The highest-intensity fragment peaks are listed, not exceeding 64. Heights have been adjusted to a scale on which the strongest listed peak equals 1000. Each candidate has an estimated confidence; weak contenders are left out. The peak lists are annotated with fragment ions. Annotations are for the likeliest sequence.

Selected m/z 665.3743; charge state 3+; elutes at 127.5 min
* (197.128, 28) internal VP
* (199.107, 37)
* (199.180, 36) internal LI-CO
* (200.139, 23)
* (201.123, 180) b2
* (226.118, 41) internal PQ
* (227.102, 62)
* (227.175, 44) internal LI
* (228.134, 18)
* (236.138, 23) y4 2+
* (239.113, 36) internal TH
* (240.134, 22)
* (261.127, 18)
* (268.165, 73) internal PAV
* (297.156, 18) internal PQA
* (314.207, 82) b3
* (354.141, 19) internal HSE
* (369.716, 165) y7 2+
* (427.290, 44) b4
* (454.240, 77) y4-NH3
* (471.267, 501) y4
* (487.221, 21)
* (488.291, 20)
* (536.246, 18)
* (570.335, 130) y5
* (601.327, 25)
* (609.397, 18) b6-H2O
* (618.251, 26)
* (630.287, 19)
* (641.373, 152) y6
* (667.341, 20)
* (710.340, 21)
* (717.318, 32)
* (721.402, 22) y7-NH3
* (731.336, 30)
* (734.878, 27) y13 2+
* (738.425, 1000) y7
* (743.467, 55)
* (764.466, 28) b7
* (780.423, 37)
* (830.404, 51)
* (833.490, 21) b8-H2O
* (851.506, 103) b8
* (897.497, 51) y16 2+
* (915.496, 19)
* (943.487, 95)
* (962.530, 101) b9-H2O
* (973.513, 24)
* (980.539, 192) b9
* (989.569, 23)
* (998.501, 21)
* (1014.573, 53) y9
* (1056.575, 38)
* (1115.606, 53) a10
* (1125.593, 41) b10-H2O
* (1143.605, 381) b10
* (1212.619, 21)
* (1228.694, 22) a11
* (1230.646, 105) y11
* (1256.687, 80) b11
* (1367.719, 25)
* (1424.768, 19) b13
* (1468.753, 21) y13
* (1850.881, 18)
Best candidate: TVLIVTHSEYLPAVPQAR
Estimated probability: 99%
Mods: none
Formula: C91H148N24O26
Mass error: +0.7 ppm
Protein match: ABC transporter, ATP-binding protein (CT1092, Q8KDF8)
Measured neutral mass: 1993.101 Da
Order taken from the database: T1-V2, T6-H7, P15-R18

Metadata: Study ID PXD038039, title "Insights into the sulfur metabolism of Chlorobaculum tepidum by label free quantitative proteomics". Biological source: Chlorobaculum tepidum TLS. Digestion: trypsin. Peptides were fragmented with HCD.